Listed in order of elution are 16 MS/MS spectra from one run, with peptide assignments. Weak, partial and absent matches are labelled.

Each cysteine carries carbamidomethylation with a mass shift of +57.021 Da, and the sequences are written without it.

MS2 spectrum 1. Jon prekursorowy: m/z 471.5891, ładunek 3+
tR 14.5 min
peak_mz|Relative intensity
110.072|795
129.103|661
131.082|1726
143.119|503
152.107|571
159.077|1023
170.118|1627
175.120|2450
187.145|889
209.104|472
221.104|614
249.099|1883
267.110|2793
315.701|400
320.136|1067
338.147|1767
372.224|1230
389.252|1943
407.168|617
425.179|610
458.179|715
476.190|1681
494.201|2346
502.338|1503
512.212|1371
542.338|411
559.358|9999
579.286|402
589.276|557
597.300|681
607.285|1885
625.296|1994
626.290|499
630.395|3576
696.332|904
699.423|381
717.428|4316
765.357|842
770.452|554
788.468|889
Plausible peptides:
#1 EHASSLASAGLK(+86.04)R - fairly confident
Order taken from the database: E1-H2
Interpreted peaks:
559.358 → y(4)
717.428 → y(6)
630.395 → y(5)
267.110 → b(2)
175.120 → y(1)
494.201 → b(5)-H2O
625.296 → b(6)
389.252 → y(2)
607.285 → b(6)-H2O
249.099 → b(2)-H2O
338.147 → b(3)
131.082 → internal-AS-CO
502.338 → y(3)
512.212 → b(5)
372.224 → y(2)-NH3
320.136 → b(3)-H2O
159.077 → internal-AS
696.332 → b(7)
788.468 → y(7)
765.357 → b(8)-H2O
110.072 → imm. H
597.300 → a(6)
407.168 → b(4)-H2O
425.179 → b(4)
770.452 → y(7)-H2O
209.104 → internal-HA
315.701 → y(5)++
699.423 → y(6)-H2O

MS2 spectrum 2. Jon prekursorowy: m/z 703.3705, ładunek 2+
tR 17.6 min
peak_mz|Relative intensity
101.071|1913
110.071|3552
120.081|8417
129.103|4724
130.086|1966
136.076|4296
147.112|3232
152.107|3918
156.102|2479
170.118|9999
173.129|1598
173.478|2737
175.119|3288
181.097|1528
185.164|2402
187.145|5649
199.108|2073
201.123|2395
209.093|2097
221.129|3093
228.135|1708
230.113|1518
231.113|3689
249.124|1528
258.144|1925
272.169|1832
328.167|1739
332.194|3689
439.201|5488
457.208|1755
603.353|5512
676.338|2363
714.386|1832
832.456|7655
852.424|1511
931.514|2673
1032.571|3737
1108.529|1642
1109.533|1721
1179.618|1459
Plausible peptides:
#1 EPFTVTQGK(+86.04)GQK - fairly confident
Order taken from the database: E1-P2, T6-Q7, G8-K9, G10-Q11
Interpreted peaks:
120.081 → imm. F
832.456 → y(7)
603.353 → y(5)
129.103 → y(1)-H2O
1032.571 → y(9)
332.194 → y(3)
147.112 → y(1)
931.514 → y(8)
209.093 → b(2)-H2O
199.108 → a(2)
130.086 → y(1)-NH3
258.144 → y(2)-NH3
101.071 → imm. Q
714.386 → y(6)-NH3
457.208 → b(4)-H2O
1179.618 → y(10)

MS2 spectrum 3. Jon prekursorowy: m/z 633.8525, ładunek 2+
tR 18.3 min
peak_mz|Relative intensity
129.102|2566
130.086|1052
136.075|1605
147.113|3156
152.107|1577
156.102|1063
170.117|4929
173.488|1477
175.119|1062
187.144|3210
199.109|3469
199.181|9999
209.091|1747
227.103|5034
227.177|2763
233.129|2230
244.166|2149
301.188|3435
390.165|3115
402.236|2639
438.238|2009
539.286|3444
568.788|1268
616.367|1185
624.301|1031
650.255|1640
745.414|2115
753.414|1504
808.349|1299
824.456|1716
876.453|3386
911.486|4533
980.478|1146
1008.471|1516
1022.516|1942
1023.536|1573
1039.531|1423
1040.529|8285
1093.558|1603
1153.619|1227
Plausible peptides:
#1 LLSK(+86.04)SYSSAPK - leaning
Interpreted peaks:
199.181 → a(2)
1040.529 → y(9)
147.113 → y(1)
227.177 → b(2)
402.236 → y(4)
129.102 → y(1)-H2O
244.166 → y(2)
1022.516 → y(9)-H2O
136.075 → imm. Y
1023.536 → b(9)
568.788 → y(10)-NH3++
1153.619 → y(10)
130.086 → y(1)-NH3

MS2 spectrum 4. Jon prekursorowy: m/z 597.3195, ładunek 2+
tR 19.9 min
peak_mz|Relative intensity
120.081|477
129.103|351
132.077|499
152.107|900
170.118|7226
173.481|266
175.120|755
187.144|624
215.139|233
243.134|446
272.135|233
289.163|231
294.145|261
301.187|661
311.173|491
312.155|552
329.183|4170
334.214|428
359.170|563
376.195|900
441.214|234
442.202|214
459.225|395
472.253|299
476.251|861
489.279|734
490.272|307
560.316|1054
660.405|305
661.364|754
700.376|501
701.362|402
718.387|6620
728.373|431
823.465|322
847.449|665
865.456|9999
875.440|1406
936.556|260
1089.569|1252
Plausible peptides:
#1 NK(+86.04)FGTALSNR - fairly confident
Order taken from the database: N1-K2
Interpreted peaks:
865.456 → y(8)
718.387 → y(7)
329.183 → b(2)
560.316 → y(5)
376.195 → y(3)
476.251 → b(3)
175.120 → y(1)
661.364 → y(6)
489.279 → y(4)
847.449 → y(8)-H2O
301.187 → a(2)
359.170 → y(3)-NH3
312.155 → b(2)-NH3
700.376 → y(7)-H2O
311.173 → b(2)-H2O
120.081 → imm. F
701.362 → y(7)-NH3
459.225 → b(3)-NH3
472.253 → y(4)-NH3
272.135 → y(2)-NH3
289.163 → y(2)

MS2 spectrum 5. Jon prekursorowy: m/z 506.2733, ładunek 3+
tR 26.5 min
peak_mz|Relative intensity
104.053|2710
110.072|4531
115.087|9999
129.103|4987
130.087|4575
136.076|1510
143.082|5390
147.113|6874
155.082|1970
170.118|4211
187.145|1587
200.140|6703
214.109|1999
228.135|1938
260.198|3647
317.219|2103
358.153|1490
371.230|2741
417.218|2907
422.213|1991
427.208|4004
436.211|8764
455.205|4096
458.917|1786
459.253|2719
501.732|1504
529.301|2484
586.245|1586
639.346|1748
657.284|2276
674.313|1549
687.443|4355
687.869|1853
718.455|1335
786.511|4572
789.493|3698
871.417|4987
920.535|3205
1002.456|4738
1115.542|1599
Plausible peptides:
#1 AAPGYHMAK(+86.04)MIIK - fairly confident
Order taken from the database: G4-Y5, K9-M10
Interpreted peaks:
115.087 → a(2)
147.113 → y(1)
143.082 → b(2)
129.103 → y(1)-H2O
130.087 → y(1)-NH3
110.072 → imm. H
455.205 → internal-PGYH
789.493 → y(6)
260.198 → y(2)
920.535 → y(7)
417.218 → internal-MAK(+86.04)
459.253 → y(11)+++ isotope
104.053 → imm. M
529.301 → y(8)++
657.284 → internal-PGYHMA
155.082 → internal-PG
687.869 → y(11)++
458.917 → y(11)+++
639.346 → y(10)++
187.145 → y(3)++
586.245 → internal-PGYHM
136.076 → imm. Y
358.153 → internal-GYH
718.455 → y(5)

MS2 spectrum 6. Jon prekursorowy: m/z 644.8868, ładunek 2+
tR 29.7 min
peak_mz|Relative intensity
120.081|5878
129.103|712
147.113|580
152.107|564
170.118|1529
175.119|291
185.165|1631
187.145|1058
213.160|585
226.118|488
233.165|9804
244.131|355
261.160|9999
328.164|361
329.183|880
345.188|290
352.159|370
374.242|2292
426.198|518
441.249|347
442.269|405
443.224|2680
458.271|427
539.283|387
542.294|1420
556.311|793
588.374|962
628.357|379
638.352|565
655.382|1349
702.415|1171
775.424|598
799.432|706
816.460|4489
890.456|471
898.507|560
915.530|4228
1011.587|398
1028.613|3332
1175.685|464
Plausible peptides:
#1 LFLVNNK(+86.04)INK - doubtful
#2 LFLVNNKINK(+86.04) - doubtful
Interpreted peaks (first sequence):
261.160 → b(2)
233.165 → a(2)
120.081 → imm. F
816.460 → y(6)
915.530 → b(7)
1028.613 → b(8)
443.224 → internal-NNK(+86.04)
374.242 → b(3)
185.165 → internal-LV-CO
542.294 → internal-VNNK(+86.04)
702.415 → y(5)
588.374 → y(4)
329.183 → internal-NK(+86.04)
556.311 → internal-NNK(+86.04)I
129.103 → y(1)-H2O
799.432 → y(6)-NH3
213.160 → internal-LV
147.113 → y(1)
898.507 → b(7)-NH3
1175.685 → y(9)
458.271 → b(7)++
442.269 → internal-NK(+86.04)I
1011.587 → b(8)-NH3
328.164 → internal-VNN
244.131 → y(2)-NH3
441.249 → internal-LVNN

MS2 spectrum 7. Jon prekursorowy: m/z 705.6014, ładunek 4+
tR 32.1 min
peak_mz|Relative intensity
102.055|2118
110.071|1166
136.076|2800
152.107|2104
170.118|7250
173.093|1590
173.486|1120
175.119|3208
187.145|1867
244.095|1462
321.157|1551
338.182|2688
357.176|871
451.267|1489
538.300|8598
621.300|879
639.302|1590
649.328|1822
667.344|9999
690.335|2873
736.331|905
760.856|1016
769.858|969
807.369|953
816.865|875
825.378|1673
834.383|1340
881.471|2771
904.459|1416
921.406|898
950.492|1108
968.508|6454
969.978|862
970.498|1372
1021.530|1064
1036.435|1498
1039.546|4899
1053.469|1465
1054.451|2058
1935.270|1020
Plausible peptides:
#1 EATSLHDANDKLENELASK(+86.04)ESLYR - fairly confident
Order taken from the database: E1-A8, N9-D10, K11-N14
Interpreted peaks:
667.344 → y(5)
538.300 → y(4)
968.508 → y(7)
1039.546 → y(8)
175.119 → y(1)
136.076 → imm. Y
881.471 → y(6)
338.182 → y(2)
102.055 → a(1)
1054.451 → b(10)
649.328 → y(5)-H2O
825.378 → b(8)
173.093 → a(2)
321.157 → y(2)-NH3
1036.435 → b(10)-H2O
451.267 → y(3)
244.095 → internal-EN
834.383 → b(15)++
110.071 → imm. H
950.492 → y(7)-H2O
1021.530 → y(8)-H2O
760.856 → b(14)-H2O++
769.858 → b(14)++
807.369 → b(8)-H2O
736.331 → b(7)-H2O
921.406 → b(9)-H2O
621.300 → b(6)-H2O
357.176 → internal-LEN

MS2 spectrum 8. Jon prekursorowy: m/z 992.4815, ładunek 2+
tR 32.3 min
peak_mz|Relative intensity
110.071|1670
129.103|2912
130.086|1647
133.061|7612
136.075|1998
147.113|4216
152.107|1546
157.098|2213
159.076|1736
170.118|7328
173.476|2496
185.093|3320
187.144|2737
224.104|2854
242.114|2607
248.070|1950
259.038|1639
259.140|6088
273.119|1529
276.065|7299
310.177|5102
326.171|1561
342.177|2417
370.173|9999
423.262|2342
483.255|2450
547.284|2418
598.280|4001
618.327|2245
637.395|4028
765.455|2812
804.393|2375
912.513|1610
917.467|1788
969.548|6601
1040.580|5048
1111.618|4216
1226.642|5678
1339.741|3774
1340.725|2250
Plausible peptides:
#1 DCPSGQLDAAGFQK(+86.04)IYK - fairly confident
Order taken from the database: D1-C2, P3-Q6
Interpreted peaks:
370.173 → internal-PSGQ
276.065 → b(2)
969.548 → y(7)
1226.642 → y(10)
310.177 → y(2)
1040.580 → y(8)
147.113 → y(1)
1111.618 → y(9)
637.395 → y(4)
1339.741 → y(11)
185.093 → internal-PS
129.103 → y(1)-H2O
224.104 → internal-PSG-H2O
765.455 → y(5)
242.114 → internal-PSG
483.255 → internal-PSGQL
423.262 → y(3)
157.098 → internal-PS-CO
136.075 → imm. Y
248.070 → a(2)
130.086 → y(1)-NH3
912.513 → y(6)
273.119 → internal-SGQ

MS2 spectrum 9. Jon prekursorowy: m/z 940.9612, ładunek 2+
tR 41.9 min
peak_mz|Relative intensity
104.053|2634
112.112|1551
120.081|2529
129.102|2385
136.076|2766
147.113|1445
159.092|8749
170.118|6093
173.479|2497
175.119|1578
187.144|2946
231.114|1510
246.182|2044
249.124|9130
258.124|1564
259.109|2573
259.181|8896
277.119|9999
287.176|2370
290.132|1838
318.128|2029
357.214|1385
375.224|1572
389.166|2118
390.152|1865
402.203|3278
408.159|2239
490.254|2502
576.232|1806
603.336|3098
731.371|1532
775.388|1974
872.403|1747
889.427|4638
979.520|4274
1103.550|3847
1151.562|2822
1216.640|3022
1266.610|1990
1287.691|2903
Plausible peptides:
#1 EFMWALK(+86.04)NGDLDEVK - fairly confident
Order taken from the database: E1-F2, G9-D10
Interpreted peaks:
277.119 → b(2)
249.124 → a(2)
159.092 → imm. W
889.427 → y(8)
1103.550 → y(9)
603.336 → y(5)
1216.640 → y(10)
1287.691 → y(11)
104.053 → imm. M
259.109 → b(2)-H2O
120.081 → imm. F
490.254 → y(4)
129.102 → y(1)-H2O
408.159 → b(3)
389.166 → internal-MWA
246.182 → y(2)
318.128 → internal-MW
775.388 → y(7)
390.152 → b(3)-H2O
290.132 → internal-MW-CO
576.232 → b(4)-H2O
872.403 → y(8)-NH3
375.224 → y(3)
258.124 → internal-WA
147.113 → y(1)
357.214 → y(3)-H2O

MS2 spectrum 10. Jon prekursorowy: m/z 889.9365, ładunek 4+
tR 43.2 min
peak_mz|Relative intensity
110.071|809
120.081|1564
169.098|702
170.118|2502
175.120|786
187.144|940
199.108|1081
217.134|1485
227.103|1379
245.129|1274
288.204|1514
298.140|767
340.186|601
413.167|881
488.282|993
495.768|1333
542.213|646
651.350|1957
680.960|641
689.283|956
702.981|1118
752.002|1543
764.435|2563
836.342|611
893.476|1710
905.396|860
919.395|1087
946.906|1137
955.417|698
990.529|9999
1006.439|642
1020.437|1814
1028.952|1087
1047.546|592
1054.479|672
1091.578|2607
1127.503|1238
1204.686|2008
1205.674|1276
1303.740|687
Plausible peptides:
#1 FPAEDEFPDLSSHNNHMAK(+86.04)VLTPELYAELR - tentative
Interpreted peaks:
990.529 → y(8)
1091.578 → y(9)
764.435 → y(6)
651.350 → y(5)
1020.437 → b(18)++
893.476 → y(7)
120.081 → imm. F
752.002 → b(19)+++
288.204 → y(2)
217.134 → a(2)
227.103 → internal-PE
495.768 → y(8)++
245.129 → b(2)
1127.503 → b(19)++
919.395 → b(16)++
199.108 → internal-TP
488.282 → y(4)
689.283 → b(6)
413.167 → internal-PAED
110.071 → imm. H
175.120 → y(1)
298.140 → internal-PAE
169.098 → internal-PA
1303.740 → y(11)
542.213 → internal-PAEDE
836.342 → b(7)
340.186 → internal-PEL

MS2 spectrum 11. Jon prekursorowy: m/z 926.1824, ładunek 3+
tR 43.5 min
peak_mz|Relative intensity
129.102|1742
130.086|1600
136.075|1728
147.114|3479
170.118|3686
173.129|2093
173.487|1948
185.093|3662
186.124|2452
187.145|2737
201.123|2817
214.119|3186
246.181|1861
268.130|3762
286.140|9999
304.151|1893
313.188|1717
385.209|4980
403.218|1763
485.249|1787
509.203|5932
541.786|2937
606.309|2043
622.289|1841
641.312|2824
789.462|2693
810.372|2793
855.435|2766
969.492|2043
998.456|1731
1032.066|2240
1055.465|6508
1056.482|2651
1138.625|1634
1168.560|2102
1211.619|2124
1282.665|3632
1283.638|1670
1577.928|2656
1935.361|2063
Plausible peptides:
#1 TTTVVNVEGDALGAGILNHLNQK(+86.04)VVK - doubtful
Interpreted peaks:
286.140 → b(3)-H2O
385.209 → b(4)-H2O
185.093 → b(2)-H2O
147.114 → y(1)
173.129 → y(3)++
304.151 → b(3)
246.181 → y(2)
403.218 → b(4)
129.102 → y(1)-H2O
313.188 → internal-VVN
130.086 → y(1)-NH3

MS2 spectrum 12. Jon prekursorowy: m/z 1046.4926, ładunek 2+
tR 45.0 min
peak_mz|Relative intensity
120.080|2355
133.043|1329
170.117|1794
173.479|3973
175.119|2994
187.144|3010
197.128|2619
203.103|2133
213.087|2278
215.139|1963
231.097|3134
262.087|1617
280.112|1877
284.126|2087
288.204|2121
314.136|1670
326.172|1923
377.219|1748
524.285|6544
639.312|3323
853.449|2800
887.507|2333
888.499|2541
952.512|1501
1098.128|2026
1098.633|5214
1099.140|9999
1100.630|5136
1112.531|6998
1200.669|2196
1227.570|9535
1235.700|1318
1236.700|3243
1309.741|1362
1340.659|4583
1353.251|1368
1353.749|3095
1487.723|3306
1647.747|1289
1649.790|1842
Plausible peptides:
#1 LTETCFLDCVK(+86.04)DFTTR - fairly confident
Order taken from the database: L1-T2, E3-T4
Interpreted peaks:
1227.570 → y(9)
1112.531 → y(8)
524.285 → y(4)
1340.659 → y(10)
639.312 → y(5)
1487.723 → y(11)
231.097 → internal-TE
187.144 → a(2)
175.119 → y(1)
853.449 → y(6)
197.128 → b(2)-H2O
120.080 → imm. F
213.087 → internal-TE-H2O
203.103 → internal-TT
215.139 → b(2)
326.172 → b(3)-H2O
377.219 → y(3)
262.087 → internal-TC
952.512 → y(7)
133.043 → imm. C(cam)
1647.747 → y(12)

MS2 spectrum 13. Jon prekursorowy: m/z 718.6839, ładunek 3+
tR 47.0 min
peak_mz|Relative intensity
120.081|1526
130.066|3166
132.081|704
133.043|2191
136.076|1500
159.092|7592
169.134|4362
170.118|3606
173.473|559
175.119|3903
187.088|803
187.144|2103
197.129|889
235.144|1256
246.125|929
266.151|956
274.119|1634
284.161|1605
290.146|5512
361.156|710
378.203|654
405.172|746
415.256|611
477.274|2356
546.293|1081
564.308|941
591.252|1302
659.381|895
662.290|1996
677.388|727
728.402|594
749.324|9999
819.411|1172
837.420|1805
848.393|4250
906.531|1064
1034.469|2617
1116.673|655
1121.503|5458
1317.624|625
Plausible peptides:
#1 VYK(+86.04)SLCPVSWVSAWDDR - fairly confident
Order taken from the database: V1-K3, P7-V8
Interpreted peaks:
749.324 → y(6)
159.092 → imm. W
290.146 → y(2)
1121.503 → y(9)
169.134 → internal-PV-CO
848.393 → y(7)
175.119 → y(1)
1034.469 → y(8)
477.274 → b(3)
133.043 → imm. C(cam)
662.290 → y(5)
837.420 → b(6)
274.119 → internal-SW
284.161 → internal-PVS
136.076 → imm. Y
591.252 → y(4)
235.144 → a(2)
819.411 → b(6)-H2O
546.293 → b(4)-H2O
266.151 → internal-PVS-H2O
564.308 → b(4)
246.125 → internal-SW-CO
659.381 → b(5)-H2O
197.129 → internal-PV
405.172 → y(3)
677.388 → b(5)
361.156 → internal-SLC
378.203 → internal-YK(+86.04)
1317.624 → y(11)
415.256 → internal-K(+86.04)SL

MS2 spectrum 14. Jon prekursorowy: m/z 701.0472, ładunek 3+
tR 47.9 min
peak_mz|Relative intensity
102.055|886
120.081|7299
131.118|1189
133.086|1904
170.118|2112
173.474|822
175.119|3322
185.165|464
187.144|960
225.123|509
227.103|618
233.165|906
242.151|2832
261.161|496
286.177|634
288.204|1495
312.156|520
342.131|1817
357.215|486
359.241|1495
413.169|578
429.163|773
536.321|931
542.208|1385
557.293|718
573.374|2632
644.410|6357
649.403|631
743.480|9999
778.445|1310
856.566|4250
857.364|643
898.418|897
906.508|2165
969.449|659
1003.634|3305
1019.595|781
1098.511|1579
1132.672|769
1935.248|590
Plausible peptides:
#1 LQLDSPEDAEFIVAK(+86.04)AIR - fairly confident
Order taken from the database: L1-Q2, L3-S5, P6-D8
Interpreted peaks:
743.480 → y(6)
120.081 → imm. F
644.410 → y(5)
856.566 → y(7)
175.119 → y(1)
1003.634 → y(8)
242.151 → b(2)
573.374 → y(4)
342.131 → internal-PED
288.204 → y(2)
359.241 → y(3)
542.208 → internal-PEDAE
233.165 → internal-FI-CO
898.418 → b(8)
102.055 → imm. E
429.163 → internal-DSPE
1132.672 → y(9)
557.293 → b(5)
969.449 → b(9)
286.177 → internal-AK(+86.04)
227.103 → internal-PE
413.169 → internal-PEDA
225.123 → b(2)-NH3
261.161 → internal-FI
357.215 → internal-AK(+86.04)A

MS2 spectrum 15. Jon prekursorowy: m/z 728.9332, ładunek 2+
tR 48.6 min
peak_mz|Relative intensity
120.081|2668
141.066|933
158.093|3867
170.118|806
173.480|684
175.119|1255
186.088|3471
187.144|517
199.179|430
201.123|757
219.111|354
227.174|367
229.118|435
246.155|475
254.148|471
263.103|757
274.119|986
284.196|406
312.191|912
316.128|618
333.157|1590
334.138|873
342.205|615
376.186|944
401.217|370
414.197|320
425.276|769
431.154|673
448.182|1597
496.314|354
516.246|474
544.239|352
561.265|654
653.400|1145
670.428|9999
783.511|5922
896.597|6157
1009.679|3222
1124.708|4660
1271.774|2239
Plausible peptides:
#1 NAFDLLLPK(+86.04)LAR - fairly confident
Order taken from the database: N1-A2, P8-L10
Interpreted peaks:
670.428 → y(5)
896.597 → y(7)
783.511 → y(6)
1124.708 → y(9)
158.093 → a(2)
186.088 → b(2)
1009.679 → y(8)
120.081 → imm. F
1271.774 → y(10)
448.182 → b(4)
333.157 → b(3)
175.119 → y(1)
653.400 → y(5)-NH3
376.186 → internal-FDL
312.191 → internal-PK(+86.04)
334.138 → internal-AFD
425.276 → internal-LPK(+86.04)
201.123 → internal-DL-CO
263.103 → internal-FD
431.154 → b(4)-NH3
561.265 → b(5)
316.128 → b(3)-NH3
342.205 → internal-DLL
246.155 → y(2)
229.118 → internal-DL
199.179 → internal-LL-CO
284.196 → internal-PK(+86.04)-CO
227.174 → internal-LL
219.111 → internal-AF
496.314 → internal-PK(+86.04)LA
544.239 → b(5)-NH3

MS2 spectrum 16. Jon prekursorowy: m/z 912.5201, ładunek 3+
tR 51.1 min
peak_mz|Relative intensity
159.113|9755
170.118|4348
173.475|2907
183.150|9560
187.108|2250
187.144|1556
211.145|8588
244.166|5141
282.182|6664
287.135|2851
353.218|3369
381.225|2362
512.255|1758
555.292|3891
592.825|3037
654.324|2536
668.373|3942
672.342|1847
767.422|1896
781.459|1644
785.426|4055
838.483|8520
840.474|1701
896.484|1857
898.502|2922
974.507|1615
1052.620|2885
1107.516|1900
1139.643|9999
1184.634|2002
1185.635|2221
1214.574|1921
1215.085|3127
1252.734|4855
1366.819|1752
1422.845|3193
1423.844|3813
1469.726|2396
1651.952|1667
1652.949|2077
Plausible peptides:
#1 SVPLAATSMLITQGLISK(+86.04)GILSSHPK - fairly confident
Order taken from the database: S1-V2, P3-I11, T12-Q13, G14-L15, P25-K26
Interpreted peaks:
1139.643 → y(10)
159.113 → a(2)
183.150 → internal-PL-CO
211.145 → internal-PL
838.483 → y(8)
282.182 → internal-PLA
244.166 → y(2)
1252.734 → y(11)
668.373 → y(6)
555.292 → y(5)
1423.844 → y(13) isotope
353.218 → internal-PLAA
1422.845 → y(13)
1052.620 → y(9)
287.135 → internal-TQG
381.225 → y(3)
187.108 → b(2)
1652.949 → y(15) isotope
1651.952 → y(15)
781.459 → y(7)

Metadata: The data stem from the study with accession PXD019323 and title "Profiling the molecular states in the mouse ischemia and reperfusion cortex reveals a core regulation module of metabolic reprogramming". Species sampled: Mus musculus. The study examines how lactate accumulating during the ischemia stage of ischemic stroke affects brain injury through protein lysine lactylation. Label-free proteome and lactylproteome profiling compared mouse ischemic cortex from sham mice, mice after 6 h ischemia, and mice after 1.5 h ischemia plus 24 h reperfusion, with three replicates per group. The protease used was trypsin. Instrument: Q Exactive Plus (fragmentation by HCD).